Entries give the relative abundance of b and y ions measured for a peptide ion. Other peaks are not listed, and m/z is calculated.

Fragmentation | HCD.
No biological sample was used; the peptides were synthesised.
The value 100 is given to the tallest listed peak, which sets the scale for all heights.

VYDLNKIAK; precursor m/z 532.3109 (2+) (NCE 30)
147.1128,13 y1+
218.1499,11 y2+
263.1390,19 b2+
331.2340,4 y3+
343.7316,2 y6++
378.1660,18 b3+
401.2451,22 y7++
459.3289,5 y4+
482.7767,57 y8++
573.3719,16 y5+
605.2930,2 b5+
686.4559,21 y6+
733.3879,3 b6+
801.4828,100 y7+
846.4720,5 b7+
917.5091,5 b8+
964.5462,36 y8+

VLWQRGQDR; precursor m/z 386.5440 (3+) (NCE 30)
175.1190,21 y1+
213.1598,3 b2+
316.1672,3 y5++
380.1964,10 y6++
473.2361,100 y7++
475.2259,6 y4+
529.7781,48 y8++

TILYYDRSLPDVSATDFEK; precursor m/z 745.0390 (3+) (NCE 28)
147.1128,3 y1+
215.1390,47 b2+
276.1554,3 y2+
328.2231,14 b3+
423.2238,7 y3+
491.2864,2 b4+
538.2507,2 y4+
554.7615,21 y10++
639.2985,6 y5+
710.3356,7 y6+
732.8701,5 y13++
790.3835,6 y14++
797.3676,20 y7+
871.9152,30 y15++
896.4360,13 y8+
953.4469,53 y16++
1009.9889,100 y17++
1011.4630,24 y9+
1012.5098,9 b8+
1108.5157,22 y10+
1125.5939,16 b9+

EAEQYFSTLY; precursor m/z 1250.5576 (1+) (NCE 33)
201.0870,46 b2+
295.1652,12 y2+
330.1296,39 b3+
458.1881,76 b4+
621.2515,100 b5+
768.3199,50 b6+
855.3519,8 b7+